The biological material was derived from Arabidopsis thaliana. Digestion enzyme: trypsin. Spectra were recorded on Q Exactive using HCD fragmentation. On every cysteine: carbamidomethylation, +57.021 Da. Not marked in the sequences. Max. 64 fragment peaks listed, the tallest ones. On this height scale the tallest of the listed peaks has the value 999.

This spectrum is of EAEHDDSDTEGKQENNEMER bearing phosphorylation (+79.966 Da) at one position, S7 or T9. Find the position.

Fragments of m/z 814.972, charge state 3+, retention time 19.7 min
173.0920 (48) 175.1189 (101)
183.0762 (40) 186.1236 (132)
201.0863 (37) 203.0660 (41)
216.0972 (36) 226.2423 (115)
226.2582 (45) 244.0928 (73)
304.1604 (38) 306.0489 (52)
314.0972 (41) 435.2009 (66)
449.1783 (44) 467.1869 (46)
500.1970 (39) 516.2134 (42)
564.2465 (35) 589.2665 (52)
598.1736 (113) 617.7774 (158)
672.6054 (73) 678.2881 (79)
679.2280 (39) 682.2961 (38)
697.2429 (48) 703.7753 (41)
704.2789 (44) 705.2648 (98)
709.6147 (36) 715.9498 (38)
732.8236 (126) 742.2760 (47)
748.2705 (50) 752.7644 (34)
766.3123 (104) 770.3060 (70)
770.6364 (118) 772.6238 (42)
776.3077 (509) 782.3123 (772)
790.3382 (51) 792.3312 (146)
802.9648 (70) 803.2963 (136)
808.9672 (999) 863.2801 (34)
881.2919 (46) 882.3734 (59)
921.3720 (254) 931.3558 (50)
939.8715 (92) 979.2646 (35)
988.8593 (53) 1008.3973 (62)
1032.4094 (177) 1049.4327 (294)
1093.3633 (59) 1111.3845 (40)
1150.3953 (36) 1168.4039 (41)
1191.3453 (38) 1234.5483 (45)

The modification is placed on S7, which gives EAEHDDS[Phospho]DTEGKQENNEMER. Evidence: y12++ at 732.8236, y13++ at 790.3382 and b8 at 979.2646. Fits S7. Does not fit T9.

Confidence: firm, 99%
Fragment assignments: 173.0920 a2, 175.1189 y1, 183.0762 b2-H2O, 186.1236 internal-GK, 201.0863 b2, 216.0972 internal-EN-CO, 244.0928 internal-EN, 304.1604 y2, 435.2009 y3, 449.1783 b4-H2O, 467.1869 b4, 516.2134 y8-H2O++, 564.2465 y4, 589.2665 y9++, 617.7774 y10++, 678.2881 y5, 679.2280 b6-H2O, 682.2961 y11++, 697.2429 b6, 705.2648 y17+++, 732.8236 y12++, 752.7644 b13-H2O++, 782.3123 precursor-H3PO4+++, 790.3382 y13++, 792.3312 y6, 808.9672 precursor-H2O+++, 881.2919 b8-H3PO4, 921.3720 y7, 931.3558 y15++, 939.8715 y16-H3PO4++, 979.2646 b8, 988.8593 y16++, 1008.3973 y17-H3PO4++, 1032.4094 y8-NH3, 1049.4327 y8, 1111.3845 b10-H3PO4, 1168.4039 b11-H3PO4, 1191.3453 b10-H2O, 1234.5483 y10